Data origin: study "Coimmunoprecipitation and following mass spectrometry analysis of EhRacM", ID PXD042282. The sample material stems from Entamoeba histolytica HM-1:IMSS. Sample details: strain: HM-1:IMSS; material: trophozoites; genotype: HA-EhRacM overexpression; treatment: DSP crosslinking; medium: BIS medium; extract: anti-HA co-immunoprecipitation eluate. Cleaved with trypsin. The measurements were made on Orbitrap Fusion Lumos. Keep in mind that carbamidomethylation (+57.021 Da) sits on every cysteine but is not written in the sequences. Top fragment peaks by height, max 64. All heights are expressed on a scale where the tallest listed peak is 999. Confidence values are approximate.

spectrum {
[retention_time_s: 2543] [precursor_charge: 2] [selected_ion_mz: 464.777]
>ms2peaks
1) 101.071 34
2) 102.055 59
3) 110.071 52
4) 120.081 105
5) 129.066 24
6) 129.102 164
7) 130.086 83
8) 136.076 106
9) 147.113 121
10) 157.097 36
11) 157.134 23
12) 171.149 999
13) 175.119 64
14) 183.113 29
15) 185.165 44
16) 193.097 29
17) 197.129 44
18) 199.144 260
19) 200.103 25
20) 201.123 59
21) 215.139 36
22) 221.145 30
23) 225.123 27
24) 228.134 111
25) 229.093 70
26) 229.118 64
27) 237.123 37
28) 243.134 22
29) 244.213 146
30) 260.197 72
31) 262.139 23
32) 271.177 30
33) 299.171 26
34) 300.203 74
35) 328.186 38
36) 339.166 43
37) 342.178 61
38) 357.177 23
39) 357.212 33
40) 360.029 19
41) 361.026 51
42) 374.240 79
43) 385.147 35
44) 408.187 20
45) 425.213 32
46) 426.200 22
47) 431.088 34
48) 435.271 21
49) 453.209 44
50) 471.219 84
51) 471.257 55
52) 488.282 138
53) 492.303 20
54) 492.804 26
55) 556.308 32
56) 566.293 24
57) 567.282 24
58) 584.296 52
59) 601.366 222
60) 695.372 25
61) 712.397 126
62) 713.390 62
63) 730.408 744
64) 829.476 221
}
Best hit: VVEINNLK [very strong, 99%]
Modifications: none
Chemical formula: C41H73N11O13
Monoisotopic mass: 927.5389 Da
Matched intensity: 72%
Bond coverage: 7 of 7
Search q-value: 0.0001
From protein: Uncharacterized protein (EHI_025370, C4M324)
Precursor neutral mass: 927.539 Da
Peak annotations:
102.055: Imm-E
129.102: y1-H2O
130.086: y1-NH3
147.113: y1
171.149: a2
199.144: b2
201.123: int(VE-CO)
215.139: int(EI-CO)
225.123: int(EI-H2O)
228.134: int(IN)
229.093: int(NN)
229.118: int(VE)
243.134: int(EI)
260.197: y2
328.186: b3
339.166: int(EIN-H2O)
342.178: int(INN)
357.177: int(EIN)
357.212: y3-NH3
374.240: y3
471.219: int(EINN)
471.257: y4-NH3
488.282: y4
601.366: y5
712.397: y6-H2O
730.408: y6
829.476: y7